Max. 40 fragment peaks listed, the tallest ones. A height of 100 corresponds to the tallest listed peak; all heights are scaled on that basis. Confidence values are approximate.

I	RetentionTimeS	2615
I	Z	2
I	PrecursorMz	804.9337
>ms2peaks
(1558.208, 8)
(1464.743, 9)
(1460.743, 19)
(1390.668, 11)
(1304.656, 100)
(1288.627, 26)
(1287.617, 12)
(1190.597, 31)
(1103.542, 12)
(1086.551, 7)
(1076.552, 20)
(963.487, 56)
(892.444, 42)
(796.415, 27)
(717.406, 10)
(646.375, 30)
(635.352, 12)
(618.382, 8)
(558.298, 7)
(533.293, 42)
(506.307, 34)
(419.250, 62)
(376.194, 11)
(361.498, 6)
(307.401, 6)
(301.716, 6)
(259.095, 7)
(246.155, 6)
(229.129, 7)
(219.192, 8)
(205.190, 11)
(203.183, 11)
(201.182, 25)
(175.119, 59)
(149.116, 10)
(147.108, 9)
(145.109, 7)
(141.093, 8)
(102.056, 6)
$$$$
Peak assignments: 175.119 [y(1) +R], 246.155 [y(2) +A], 506.307 [y(4) +LF], 635.352 [y(5) +E], 892.444 [y(8) +GAE], 963.487 [y(9) +A], 1076.552 [y(10) +L], 1190.597 [y(11) +N], 419.250 [b(1) +[iTRAQ8plex]-N], 533.293 [b(2) +N], 646.375 [b(3) +L], 717.406 [b(4) +A], 1103.542 [b(8)], 229.129 [y(2)-NH3], 376.194 [y(3)-NH3], 1086.551 [b(8)-NH3], 618.382 [a(3)], 796.415 [precursor-NH3++], 102.056 [imm E]
Interpretation: [iTRAQ8plex]-NNLAGAEELFAR
Reliability: very high
Alternative assignments: none close
Mods: an iTRAQ 8-plex tag on the N-terminus
Theoretical neutral mass: 1607.8574 Da
Explained intensity: 61%
Cleavages seen: 8 of 11
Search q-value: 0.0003
Measured neutral mass: 1607.853 Da

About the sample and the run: Cleavage enzyme: trypsin. Data acquired on Q Exactive.